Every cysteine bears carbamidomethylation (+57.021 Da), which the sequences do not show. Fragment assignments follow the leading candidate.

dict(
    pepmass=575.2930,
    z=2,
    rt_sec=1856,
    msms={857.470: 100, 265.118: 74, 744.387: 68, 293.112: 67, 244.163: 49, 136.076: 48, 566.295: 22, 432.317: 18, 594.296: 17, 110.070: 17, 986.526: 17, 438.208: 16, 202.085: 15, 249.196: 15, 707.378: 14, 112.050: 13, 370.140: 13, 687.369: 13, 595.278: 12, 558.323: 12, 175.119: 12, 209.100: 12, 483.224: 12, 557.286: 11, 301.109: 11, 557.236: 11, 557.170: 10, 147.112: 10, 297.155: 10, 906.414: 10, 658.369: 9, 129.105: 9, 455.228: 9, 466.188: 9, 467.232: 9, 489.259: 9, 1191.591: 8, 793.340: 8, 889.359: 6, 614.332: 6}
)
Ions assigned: 147.112: y1+ +K | 244.163: y2+ +P | 558.323: y5+ +NSI | 687.369: y6+ +E | 744.387: y7+ +G | 857.470: y8+ +I | 986.526: y9+ +E | 293.112: b2+ +YE | 793.340: b7+ | 906.414: b8+ +I | 265.118: a2+ | 566.295: precursor-H2O++ | 136.076: imm Y
Leading candidate: YEIGENSIPK
Estimated probability: 99%
Modified residues: none
Calculated mass: 1148.5714 Da
Bond coverage: 8 of 9
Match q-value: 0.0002
Precursor neutral mass: 1148.571 Da

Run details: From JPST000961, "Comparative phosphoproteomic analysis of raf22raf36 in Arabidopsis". Source species: Arabidopsis thaliana. Proteins were cut into peptides with trypsin. Instrument used: TripleTOF 5600.